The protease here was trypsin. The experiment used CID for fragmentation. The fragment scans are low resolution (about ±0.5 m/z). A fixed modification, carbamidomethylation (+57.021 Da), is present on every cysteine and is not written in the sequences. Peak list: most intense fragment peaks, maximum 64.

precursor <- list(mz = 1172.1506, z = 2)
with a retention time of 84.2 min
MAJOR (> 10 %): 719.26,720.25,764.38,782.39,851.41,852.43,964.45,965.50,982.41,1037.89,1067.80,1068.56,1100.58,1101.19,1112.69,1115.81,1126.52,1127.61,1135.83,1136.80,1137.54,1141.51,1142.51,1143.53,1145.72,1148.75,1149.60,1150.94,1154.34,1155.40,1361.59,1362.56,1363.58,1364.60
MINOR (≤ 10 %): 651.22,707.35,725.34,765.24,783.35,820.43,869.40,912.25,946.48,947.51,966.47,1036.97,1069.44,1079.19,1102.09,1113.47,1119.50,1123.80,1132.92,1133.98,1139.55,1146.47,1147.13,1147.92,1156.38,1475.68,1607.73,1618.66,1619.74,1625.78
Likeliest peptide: AAVALVLSGSLPSPFTISQTDLR [90%]
Monoisotopic mass: 2342.2846 Da
Precursor mass error: +0.9 ppm
Cleavages seen: 6 of 22
Cleavage: one end was not made by the enzyme
Matched peaks: 707.35 is b8-H2O, 719.26 is y6, 720.25 is y6 13C, 725.34 is b8, 764.38 is b9-H2O, 765.24 is b9-H2O 13C, 782.39 is b9, 783.35 is b9 13C, 851.41 is b10-H2O, 852.43 is b10-H2O 13C, 869.40 is b10, 964.45 is b11-H2O, 965.50 is b11-H2O 13C, 982.41 is b11, 1101.19 is y21++, 1361.59 is y12, 1362.56 is y12 13C, 1618.66 is y15